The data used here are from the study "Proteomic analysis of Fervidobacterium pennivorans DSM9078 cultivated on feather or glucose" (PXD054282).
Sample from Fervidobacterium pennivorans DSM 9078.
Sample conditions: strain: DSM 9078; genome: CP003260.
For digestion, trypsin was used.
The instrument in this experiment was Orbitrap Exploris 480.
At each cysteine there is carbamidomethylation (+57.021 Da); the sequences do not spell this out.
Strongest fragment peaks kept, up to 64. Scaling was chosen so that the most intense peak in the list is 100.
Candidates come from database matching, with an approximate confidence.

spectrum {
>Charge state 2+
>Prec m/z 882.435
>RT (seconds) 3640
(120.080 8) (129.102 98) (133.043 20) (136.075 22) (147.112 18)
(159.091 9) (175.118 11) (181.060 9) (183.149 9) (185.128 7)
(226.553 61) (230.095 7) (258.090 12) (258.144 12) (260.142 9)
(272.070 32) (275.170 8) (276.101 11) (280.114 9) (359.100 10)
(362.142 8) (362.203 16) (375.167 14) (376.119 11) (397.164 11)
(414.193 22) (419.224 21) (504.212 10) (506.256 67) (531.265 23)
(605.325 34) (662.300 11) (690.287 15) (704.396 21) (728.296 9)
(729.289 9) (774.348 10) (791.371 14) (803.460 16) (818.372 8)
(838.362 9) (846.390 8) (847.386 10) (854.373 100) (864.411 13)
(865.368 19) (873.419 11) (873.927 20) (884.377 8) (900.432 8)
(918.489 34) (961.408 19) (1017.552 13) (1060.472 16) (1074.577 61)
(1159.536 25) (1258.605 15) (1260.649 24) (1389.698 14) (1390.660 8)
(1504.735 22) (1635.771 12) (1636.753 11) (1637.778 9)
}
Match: KMDEWGVDVVVSGSQK [99%]
Modified residues: none
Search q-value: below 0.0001
Specificity: one end was not made by the enzyme
Labelled peaks: 147.112 y1 | 275.170 y2 | 362.203 y3 | 419.224 y4 | 506.256 y5 | 605.325 y6 | 704.396 y7 | 803.460 y8 | 918.489 y9 | 1017.552 y10 | 1074.577 y11 | 1260.649 y12 | 1389.698 y13 | 1504.735 y14 | 1635.771 y15 | 818.372 y15++ | 260.142 b2 | 375.167 b3 | 504.212 b4 | 690.287 b5 | 846.390 b7 | 961.408 b8 | 1060.472 b9 | 1159.536 b10 | 1258.605 b11 | 129.102 y1-H2O | 258.144 y2-NH3 | 729.289 b6-H2O | 662.300 a5 | 873.419 p-H2O++ | 873.927 p-NH3++ | 376.119 int(MDE) | 159.091 imm W